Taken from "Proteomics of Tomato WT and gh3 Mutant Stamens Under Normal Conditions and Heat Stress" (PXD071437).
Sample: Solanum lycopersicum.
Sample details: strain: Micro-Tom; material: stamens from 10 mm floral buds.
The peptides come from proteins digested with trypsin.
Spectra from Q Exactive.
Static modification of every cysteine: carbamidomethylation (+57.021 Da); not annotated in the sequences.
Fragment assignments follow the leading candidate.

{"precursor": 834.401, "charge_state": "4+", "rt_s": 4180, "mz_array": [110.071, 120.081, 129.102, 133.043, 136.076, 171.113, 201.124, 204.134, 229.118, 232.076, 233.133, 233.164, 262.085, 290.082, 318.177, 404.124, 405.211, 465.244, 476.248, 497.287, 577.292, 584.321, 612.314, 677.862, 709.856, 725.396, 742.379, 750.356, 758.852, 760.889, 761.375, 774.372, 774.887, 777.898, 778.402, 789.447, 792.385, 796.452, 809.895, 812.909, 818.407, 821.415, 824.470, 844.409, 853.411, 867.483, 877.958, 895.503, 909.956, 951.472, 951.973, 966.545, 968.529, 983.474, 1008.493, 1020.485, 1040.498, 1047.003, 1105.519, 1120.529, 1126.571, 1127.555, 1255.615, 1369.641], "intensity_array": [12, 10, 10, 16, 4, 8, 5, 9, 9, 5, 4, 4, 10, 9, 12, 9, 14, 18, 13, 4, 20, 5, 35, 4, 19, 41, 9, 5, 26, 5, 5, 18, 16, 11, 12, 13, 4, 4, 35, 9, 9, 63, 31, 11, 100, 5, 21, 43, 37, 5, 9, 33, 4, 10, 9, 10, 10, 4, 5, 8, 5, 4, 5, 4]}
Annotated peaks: y2 at 204.13 | y3 at 318.18 | y4 at 405.21 | y5 at 476.25 | y6 at 577.29 | y8 at 789.45 | y14(2+) at 709.86 | y15(2+) at 774.37 | y16(2+) at 809.90 | y17(2+) at 853.41 | y18(2+) at 909.96 | y19(2+) at 983.47 | y20(2+) at 1040.50 | b2 at 229.12 | b4 at 465.24 | b5 at 612.31 | b6 at 725.40 | b7 at 824.47 | b8 at 895.50 | b9 at 966.55 | b10 at 1126.57 | b11 at 1255.62 | b12 at 1369.64 | b13(2+) at 758.85 | y1-H2O at 129.10 | y14-CH4SO(2+) at 677.86 | y15-CH4SO(2+) at 742.38 | y16-CH4SO(2+) at 777.90 | y17-CH4SO(2+) at 821.42 | y17-H2O(2+) at 844.41 | y18-CH4SO(2+) at 877.96 | y19-CH4SO(2+) at 951.47 | y20-CH4SO(2+) at 1008.49 | a2 at 201.12 | a5 at 584.32 | precursor-CH4SO(4+) at 818.41 | internal-VA at 171.11 | internal-AC at 232.08 | internal-NM[+15.9949] at 262.09 | internal-CE at 290.08 | internal-CEN at 404.12 | internal-VHFI at 497.29 | immonium H at 110.07 | immonium F at 120.08 | immonium C(cam) at 133.04 | y16-CH4SO(2+) isotope at 778.40 | y19-CH4SO(2+) isotope at 951.97
Top candidate: VEVHFIVAACENM[+15.9949]ISAEGM[+15.9949]RPGDIVTASNGK
Probability correct: 99%
Formula: C140H228N40O48S3
Matched intensity: 89%
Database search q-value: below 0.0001
Observed mass: 3333.575 Da
Order not fixed by the main ion series: V1-E2, V3-H4, G18-D23, I24-V25, G30-K31